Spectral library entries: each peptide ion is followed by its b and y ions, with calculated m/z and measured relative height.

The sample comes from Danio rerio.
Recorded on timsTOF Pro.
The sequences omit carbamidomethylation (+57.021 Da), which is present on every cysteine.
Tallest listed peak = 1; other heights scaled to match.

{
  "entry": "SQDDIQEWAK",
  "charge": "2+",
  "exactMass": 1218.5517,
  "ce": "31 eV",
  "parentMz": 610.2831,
  "ms2": [[218.150, 0.41, "y2"], [331.125, 0.30, "b3"], [404.229, 0.49, "y3"], [446.152, 0.21, "b4"], [533.272, 0.57, "y4"], [559.236, 0.47, "b5"], [661.330, 1.00, "y5"], [774.414, 0.18, "y6"], [889.441, 0.48, "y7"], [1004.468, 0.24, "y8"]]
}

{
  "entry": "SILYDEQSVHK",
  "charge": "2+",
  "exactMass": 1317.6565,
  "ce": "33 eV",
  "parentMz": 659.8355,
  "ms2": [[284.172, 0.71, "y2"], [314.207, 0.27, "b3"], [470.272, 0.36, "y4"], [477.271, 0.41, "b4"], [598.331, 1.00, "y5"], [721.340, 0.30, "b6"], [727.373, 0.58, "y6"], [842.400, 0.86, "y7"], [849.399, 0.12, "b7"], [1005.464, 0.64, "y8"], [1035.499, 0.41, "b9"], [1118.548, 0.12, "y9"]]
}

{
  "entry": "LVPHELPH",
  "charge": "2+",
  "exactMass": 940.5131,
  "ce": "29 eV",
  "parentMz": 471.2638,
  "ms2": [[253.130, 0.51, "y2"], [366.214, 0.50, "y3"], [495.256, 1.00, "y4"], [576.314, 0.31, "b5"], [632.315, 0.61, "y5"], [689.398, 0.09, "b6"], [729.368, 0.66, "y6"], [828.436, 0.20, "y7"]]
}

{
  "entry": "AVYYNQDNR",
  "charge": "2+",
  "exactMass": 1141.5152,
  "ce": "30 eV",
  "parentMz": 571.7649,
  "ms2": [[289.162, 0.34, "y2"], [334.176, 0.58, "b3"], [404.189, 0.38, "y3"], [532.247, 0.65, "y4"], [611.282, 0.41, "b5"], [646.290, 1.00, "y5"], [739.341, 0.47, "b6"], [809.354, 0.46, "y6"], [854.368, 0.42, "b7"], [972.417, 0.53, "y7"], [1071.485, 0.23, "y8"]]
}

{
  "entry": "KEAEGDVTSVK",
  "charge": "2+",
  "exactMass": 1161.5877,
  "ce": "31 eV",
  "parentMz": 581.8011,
  "ms2": [[246.181, 0.35, "y2"], [258.145, 0.58, "b2"], [329.182, 0.31, "b3"], [333.213, 0.57, "y3"], [434.261, 0.93, "y4"], [515.246, 1.00, "b5"], [533.329, 0.58, "y5"], [630.273, 0.48, "b6"], [648.356, 0.43, "y6"], [705.378, 0.48, "y7"], [729.341, 0.33, "b7"], [830.389, 0.52, "b8"], [834.420, 0.26, "y8"], [905.457, 0.57, "y9"], [917.421, 0.56, "b9"], [1016.490, 0.29, "b10"], [1034.500, 0.10, "y10"]]
}

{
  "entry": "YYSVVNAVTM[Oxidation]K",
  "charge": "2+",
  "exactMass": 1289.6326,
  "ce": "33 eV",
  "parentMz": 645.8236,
  "ms2": [[294.148, 0.32, "y2"], [327.134, 1.00, "b2"], [395.196, 0.90, "y3"], [414.166, 0.43, "b3"], [494.264, 0.43, "y4"], [513.234, 0.25, "b4"], [565.301, 0.37, "y5"], [612.303, 0.50, "b5"], [679.344, 0.99, "y6"], [778.413, 0.84, "y7"], [877.481, 0.40, "y8"], [964.513, 0.45, "y9"], [1127.577, 0.06, "y10"]]
}

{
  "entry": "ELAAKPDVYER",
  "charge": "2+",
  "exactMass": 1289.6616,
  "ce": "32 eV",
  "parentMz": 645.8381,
  "ms2": [[243.134, 0.47, "b2"], [304.162, 0.17, "y2"], [314.171, 0.73, "b3"], [385.208, 0.53, "b4"], [467.225, 0.25, "y3"], [513.303, 0.05, "b5"], [566.293, 0.51, "y4"], [610.356, 0.23, "b6"], [681.320, 0.25, "y5"], [725.383, 0.19, "b7"], [778.373, 1.00, "y6"], [824.451, 0.23, "b8"], [906.468, 0.29, "y7"], [977.505, 0.30, "y8"], [987.515, 0.11, "b9"], [1048.542, 0.17, "y9"]]
}

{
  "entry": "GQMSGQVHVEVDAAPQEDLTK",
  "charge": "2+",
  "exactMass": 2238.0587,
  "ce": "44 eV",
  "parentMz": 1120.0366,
  "ms2": [[361.245, 0.71, "y3"], [404.160, 0.53, "b4"], [476.271, 0.44, "y4"], [589.240, 0.36, "b6"], [605.314, 0.44, "y5"], [688.308, 0.97, "b7"], [825.367, 0.37, "b8"], [830.425, 1.00, "y7"], [901.463, 0.58, "y8"], [924.436, 0.37, "b9"], [972.500, 0.41, "y9"], [1053.478, 0.17, "b10"], [1087.527, 0.15, "y10"], [1152.547, 0.15, "b11"], [1186.595, 0.19, "y11"], [1338.611, 0.15, "b13"]]
}

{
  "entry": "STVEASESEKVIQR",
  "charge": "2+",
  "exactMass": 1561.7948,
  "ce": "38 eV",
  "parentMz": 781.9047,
  "ms2": [[288.155, 0.29, "b3"], [303.178, 0.23, "y2"], [416.262, 1.00, "y3"], [417.198, 0.43, "b4"], [488.235, 0.12, "b5"], [515.330, 0.33, "y4"], [575.267, 0.07, "b6"], [643.425, 0.21, "y5"], [704.310, 0.19, "b7"], [772.468, 0.05, "y6"], [791.342, 0.05, "b8"], [859.500, 0.34, "y7"], [920.384, 0.05, "b9"], [988.542, 0.19, "y8"], [1048.479, 0.20, "b10"], [1075.574, 0.12, "y9"], [1146.611, 0.23, "y10"], [1147.548, 0.18, "b11"], [1260.632, 0.13, "b12"], [1275.654, 0.16, "y11"]]
}